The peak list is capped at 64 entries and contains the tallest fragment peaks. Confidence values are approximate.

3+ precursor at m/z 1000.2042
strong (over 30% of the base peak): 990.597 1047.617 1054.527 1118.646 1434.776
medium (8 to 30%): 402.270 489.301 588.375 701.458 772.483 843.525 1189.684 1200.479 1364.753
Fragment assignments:
y11 1047.617
b9 1054.527
y12 1118.646
y16 1434.776
y10 990.597
y5 489.301
y4 402.270
y9 843.525
y8 772.483
y7 701.458
y13 1189.684
y6 588.375
Candidates, best first:
* LHIVSENNFPTAAGLASSAAGFAALVSAIAK [0.90]
Modifications: none
Chemical formula: C135H216N36O41
Monoisotopic mass: 2997.5924 Da
Intensity explained: 93%
Backbone bonds with an ion: 12 of 30
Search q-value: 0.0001
Protein match: Diphosphomevalonate decarboxylase (MVD1, P32377)
Residues whose order the peaks leave open: L1-F9, P10-L15, A16-S18, A28-K31

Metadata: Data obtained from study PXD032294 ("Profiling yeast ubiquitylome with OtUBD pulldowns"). Material from Saccharomyces cerevisiae was analysed. Conditions of this sample: material: whole cell lysate, affinity pulldown eluate; medium: YPD; time: mid-exponential phase. The sample was digested using trypsin. Source instrument: Q Exactive.